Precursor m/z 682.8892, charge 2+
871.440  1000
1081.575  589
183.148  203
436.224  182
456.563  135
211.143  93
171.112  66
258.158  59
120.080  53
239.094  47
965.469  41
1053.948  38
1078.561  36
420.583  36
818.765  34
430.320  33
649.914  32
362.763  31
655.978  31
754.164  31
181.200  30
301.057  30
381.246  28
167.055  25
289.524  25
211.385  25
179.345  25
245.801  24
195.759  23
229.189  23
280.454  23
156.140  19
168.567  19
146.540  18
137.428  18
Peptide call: GLLPIPMNSIGPR
Match probability: 0.90
Modified residues: none | Mass error: -0.5 ppm | Intensity explained: 69% | Bond coverage: 4 of 12 | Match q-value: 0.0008 | Order taken from the database: G1-L2, P6-R13
Fragment ions:
- b2, 171.112
- int LP-CO, 183.148
- int LP, 211.143
- b4, 381.246
- y8^2+, 436.224
- y8, 871.440
- y10, 1081.575

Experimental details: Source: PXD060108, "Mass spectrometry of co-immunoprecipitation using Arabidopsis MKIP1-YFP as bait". organism=Arabidopsis thaliana. Experimental condition: strain: Col-0; extract: anti-YFP co-immunoprecipitate. Peptides were generated by digestion with trypsin. Instrument | Q Exactive. Fragment peaks have been charge-reduced to 1+ wherever their charge could be determined.